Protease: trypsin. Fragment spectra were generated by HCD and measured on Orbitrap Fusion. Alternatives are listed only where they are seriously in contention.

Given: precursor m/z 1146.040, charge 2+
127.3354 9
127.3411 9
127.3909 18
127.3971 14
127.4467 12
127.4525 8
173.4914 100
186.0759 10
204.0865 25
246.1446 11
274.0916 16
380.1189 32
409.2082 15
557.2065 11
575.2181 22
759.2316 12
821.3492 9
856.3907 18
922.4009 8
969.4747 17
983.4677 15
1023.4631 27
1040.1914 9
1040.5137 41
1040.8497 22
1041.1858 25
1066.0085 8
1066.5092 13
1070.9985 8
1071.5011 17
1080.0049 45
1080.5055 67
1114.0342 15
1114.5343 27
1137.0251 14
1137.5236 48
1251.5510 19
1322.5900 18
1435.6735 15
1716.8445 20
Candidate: YYTM[+15.9949]PALLAGSYYKDEYLN (good)
Modified residues: oxidation on M4
Intensity explained: 56%
Peptide ends: one end was not made by the enzyme
Order taken from the database: Y1-M4, P5-L7, G10-E16
Annotated peaks: 246.1446 y2+ | 409.2082 y3+ | 1251.5510 y10+ | 1322.5900 y11+ | 1435.6735 y12+ | 1716.8445 y15+ | 575.2181 b4+ | 856.3907 b7+ | 969.4747 b8+ | 1040.5137 b9+ | 1023.4631 b17++ | 1080.0049 b18++ | 557.2065 b4-H2O+ | 1070.9985 b18-H2O++ | 1071.5011 b18-NH3++ | 1114.0342 p-CH4SO++ | 1137.0251 p-H2O++ | 1137.5236 p-NH3++ | 1080.5055 b18++ iso1 | 1114.5343 p-CH4SO++ iso1